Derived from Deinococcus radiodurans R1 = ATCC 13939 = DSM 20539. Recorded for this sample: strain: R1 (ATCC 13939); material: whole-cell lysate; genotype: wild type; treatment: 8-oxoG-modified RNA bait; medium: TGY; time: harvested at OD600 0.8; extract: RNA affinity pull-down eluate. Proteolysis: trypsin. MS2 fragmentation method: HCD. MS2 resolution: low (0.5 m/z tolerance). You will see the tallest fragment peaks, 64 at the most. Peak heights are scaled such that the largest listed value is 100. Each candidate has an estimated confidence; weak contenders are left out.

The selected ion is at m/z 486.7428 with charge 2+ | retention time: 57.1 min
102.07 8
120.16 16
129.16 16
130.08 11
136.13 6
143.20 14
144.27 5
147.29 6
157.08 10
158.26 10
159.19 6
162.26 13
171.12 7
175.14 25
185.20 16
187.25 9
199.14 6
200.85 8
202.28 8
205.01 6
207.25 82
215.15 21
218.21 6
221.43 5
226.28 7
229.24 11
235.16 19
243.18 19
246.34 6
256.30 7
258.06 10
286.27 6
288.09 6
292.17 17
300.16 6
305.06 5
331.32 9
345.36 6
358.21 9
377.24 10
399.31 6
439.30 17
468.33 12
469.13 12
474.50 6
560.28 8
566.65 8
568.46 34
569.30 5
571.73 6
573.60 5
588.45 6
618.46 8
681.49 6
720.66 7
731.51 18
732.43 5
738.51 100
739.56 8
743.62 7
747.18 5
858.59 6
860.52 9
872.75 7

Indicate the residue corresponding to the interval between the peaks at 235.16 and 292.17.
The separation is 57.01, consistent with glycine (G) at residue mass 57.02.

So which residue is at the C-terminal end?
R, arginine.

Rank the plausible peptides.
SFGLETYR (0.98)

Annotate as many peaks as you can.
immonium F	120.16
immonium Y	136.13
y1-H2O	157.08
y1	175.14
a2	207.25
b2	235.16
b3	292.17
a4	377.24
y3	439.30
y4	568.46
y4 M+1	569.30
y5	681.49
y6	738.51
y6 M+1	739.56

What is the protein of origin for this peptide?
Outer membrane protein (DR_0379, Q9RXD5), residues 702 to 709.

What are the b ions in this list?
b2 and b3.